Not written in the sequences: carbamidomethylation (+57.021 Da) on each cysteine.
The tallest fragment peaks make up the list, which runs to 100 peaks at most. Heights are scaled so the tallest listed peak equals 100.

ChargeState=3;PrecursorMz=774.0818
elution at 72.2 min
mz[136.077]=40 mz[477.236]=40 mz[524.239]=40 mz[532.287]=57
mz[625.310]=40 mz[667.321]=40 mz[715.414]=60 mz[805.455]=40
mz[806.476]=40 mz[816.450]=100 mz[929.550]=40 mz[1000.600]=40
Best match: VHIGSTPLLDADTALTALDAAVR
Confidence: low, 60%
Neutral mass: 2319.224 Da
Ion assignments: 816.450 (y8+), 715.414 (y7+), 929.550 (y9+), 805.455 (b8+)

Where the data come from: The sample was digested using trypsin. The instrument was Orbitrap Fusion.